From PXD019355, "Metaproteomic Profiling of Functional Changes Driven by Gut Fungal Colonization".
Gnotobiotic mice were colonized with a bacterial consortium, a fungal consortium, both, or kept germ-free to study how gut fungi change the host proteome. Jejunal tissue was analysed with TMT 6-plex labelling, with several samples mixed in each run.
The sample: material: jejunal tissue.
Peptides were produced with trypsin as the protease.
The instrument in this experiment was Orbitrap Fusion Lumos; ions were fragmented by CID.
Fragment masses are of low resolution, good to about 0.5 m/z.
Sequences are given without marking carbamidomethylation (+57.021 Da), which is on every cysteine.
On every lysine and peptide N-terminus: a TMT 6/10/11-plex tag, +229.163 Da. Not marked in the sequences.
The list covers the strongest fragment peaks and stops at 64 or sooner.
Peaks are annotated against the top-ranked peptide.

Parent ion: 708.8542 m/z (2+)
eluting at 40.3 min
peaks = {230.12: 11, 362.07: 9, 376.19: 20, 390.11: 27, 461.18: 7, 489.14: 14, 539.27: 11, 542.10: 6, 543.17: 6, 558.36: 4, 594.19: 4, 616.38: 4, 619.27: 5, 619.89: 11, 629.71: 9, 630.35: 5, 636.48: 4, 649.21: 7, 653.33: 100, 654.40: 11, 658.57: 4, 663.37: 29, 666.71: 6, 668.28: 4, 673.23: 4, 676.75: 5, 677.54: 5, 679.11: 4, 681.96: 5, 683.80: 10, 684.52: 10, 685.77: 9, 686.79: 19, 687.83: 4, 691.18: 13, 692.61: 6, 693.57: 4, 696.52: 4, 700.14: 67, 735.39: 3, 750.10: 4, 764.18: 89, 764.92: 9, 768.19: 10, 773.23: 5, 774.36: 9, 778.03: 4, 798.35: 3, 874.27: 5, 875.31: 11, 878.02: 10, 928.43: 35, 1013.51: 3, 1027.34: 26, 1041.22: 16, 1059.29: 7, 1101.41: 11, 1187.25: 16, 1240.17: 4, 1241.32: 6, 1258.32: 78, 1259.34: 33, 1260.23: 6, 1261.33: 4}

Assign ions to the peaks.
- 362.07: a1
- 376.19: y1
- 390.11: b1
- 461.18: a2
- 489.14: b2
- 539.27: y2
- 649.21: b3
- 653.33: y3
- 654.40: y3+i
- 700.14: parent-H2O^2
- 764.18: b4
- 768.19: y4
- 878.02: b5
- 928.43: y5
- 1027.34: y6
- 1041.22: b6

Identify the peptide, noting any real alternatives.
{"CVCDNYK": 0.99}

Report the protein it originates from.
Epithelial cell adhesion molecule (Epcam, Q99JW5), residues 27 to 33.

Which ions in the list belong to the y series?
y1, y2, y3, y4, y5 and y6.

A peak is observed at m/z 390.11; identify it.
At m/z 390.11: b1, corresponding to the first residue (C), charge 1+.

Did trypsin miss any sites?
No missed sites.